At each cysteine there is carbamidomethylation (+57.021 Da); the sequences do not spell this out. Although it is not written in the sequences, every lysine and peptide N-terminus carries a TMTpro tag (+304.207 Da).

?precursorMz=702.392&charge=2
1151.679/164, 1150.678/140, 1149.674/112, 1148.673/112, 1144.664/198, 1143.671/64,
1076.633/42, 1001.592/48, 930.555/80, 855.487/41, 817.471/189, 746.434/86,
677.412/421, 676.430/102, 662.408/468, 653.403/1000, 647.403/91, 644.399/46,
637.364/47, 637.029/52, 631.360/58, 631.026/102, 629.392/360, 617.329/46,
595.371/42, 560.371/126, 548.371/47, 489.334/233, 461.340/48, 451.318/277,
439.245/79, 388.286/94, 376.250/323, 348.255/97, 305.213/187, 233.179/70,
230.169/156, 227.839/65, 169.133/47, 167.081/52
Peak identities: y(1) = 451.318, y(3) = 677.412, b(2) = 489.334, b(3) = 560.371, y(4)-H3PO4 = 746.434, y(5)-H3PO4 = 817.471, b(4)-H3PO4 = 629.392, b(6)-H3PO4 = 855.487, a(2) = 461.340, precursor-H3PO4^2+ = 653.403, tag ion = 305.213
Candidate: LAAS[+79.9663]PEK
Chance of being right: 0.70
Close rivals: ALAS[+79.9663]PEK (prob. 0.25)
These differ by one swap of neighbours.
Observed mass: 1402.769 Da

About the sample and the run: Taxon: Homo sapiens. Sample details: method: TMTpro 18-plex, Orbitrap HCD MS2. Enzymatic digestion was performed using trypsin. Fragmented using HCD.